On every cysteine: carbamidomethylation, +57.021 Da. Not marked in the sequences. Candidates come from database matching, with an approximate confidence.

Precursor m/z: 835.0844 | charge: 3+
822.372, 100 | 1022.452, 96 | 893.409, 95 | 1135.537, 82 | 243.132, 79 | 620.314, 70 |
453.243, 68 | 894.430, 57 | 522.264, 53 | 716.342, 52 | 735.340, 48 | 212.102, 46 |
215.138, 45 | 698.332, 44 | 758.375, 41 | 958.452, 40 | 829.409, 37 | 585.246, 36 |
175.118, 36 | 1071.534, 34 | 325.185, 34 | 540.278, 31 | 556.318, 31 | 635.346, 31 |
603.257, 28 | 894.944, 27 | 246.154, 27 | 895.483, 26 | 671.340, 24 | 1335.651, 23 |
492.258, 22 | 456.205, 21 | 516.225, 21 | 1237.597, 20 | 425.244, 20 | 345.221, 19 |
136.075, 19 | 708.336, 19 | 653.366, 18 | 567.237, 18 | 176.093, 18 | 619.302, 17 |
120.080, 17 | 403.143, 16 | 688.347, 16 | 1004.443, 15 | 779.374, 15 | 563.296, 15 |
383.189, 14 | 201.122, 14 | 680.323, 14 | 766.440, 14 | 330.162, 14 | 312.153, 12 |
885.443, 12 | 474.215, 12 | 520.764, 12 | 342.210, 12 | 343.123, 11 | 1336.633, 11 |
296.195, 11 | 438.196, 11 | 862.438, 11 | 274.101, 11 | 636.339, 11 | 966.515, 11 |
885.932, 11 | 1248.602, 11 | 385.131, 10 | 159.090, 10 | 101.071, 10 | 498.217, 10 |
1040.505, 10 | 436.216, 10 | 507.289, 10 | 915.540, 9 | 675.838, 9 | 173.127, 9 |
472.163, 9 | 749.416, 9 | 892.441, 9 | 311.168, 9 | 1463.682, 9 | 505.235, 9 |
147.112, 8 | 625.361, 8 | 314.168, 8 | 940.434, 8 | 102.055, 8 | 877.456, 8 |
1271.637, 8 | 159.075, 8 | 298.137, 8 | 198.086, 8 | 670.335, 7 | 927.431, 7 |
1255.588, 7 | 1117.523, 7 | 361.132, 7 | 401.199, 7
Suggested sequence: IESADSIPNLQSILEASDGAM(ox)VAR - 99%
Explained intensity: 70% | Cleavages seen: 21 of 23 | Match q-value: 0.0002 | Stretches of unproven order: I1-E2, P8-N9
Labelled peaks:
  101.071 Imm-Q
  102.055 Imm-E
  159.075 internal-SA
  173.127 internal-SI-CO
  175.118 y1
  201.122 internal-SI
  212.102 internal-PN
  215.138 a2
  243.132 b2
  246.154 y2
  274.101 internal-SAD
  312.153 b3-H2O
  314.168 internal-LEA
  325.185 internal-IPN
  330.162 b3
  345.221 y3
  361.132 internal-SADS
  383.189 b4-H2O
  401.199 b4
  403.143 internal-ESAD
  438.196 y9-H2O 2+
  453.243 internal-PNLQ
  492.258 y4
  498.217 b5-H2O
  516.225 b5
  540.278 internal-PNLQS
  556.318 y6-CH4SO
  563.296 y5
  585.246 b6-H2O
  603.257 b6
  620.314 y6
  671.340 y7-CH4SO
  688.347 a7
  698.332 b7-H2O
  716.342 b7
  735.340 y7
  758.375 y8-CH4SO
  822.372 y8
  829.409 precursor-NH3 3+
  885.443 y17-H2O 2+
  885.932 y17-NH3 2+
  893.409 y9
  927.431 b9
  958.452 y10-CH4SO
  1004.443 y10-H2O
  1022.452 y10
  1040.505 b10
  1071.534 y11-CH4SO
  1117.523 y11-H2O
  1135.537 y11
  1237.597 b12-H2O
  1248.602 y12
  1335.651 y13

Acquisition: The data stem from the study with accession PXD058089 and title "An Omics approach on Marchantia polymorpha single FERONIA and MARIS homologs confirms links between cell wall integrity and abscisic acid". The sample is from Marchantia polymorpha. Sample details: run type: fraction series; material: thallus with rhizoids; pooled conditions: Tak-1, Tak-2, Mpfer-1, Mpmri-1; extract: strong cation exchange fractionation; fraction: SCX fraction 6. Digestion was done with trypsin. For these measurements the instrument was Q Exactive Plus and fragmentation was done by HCD.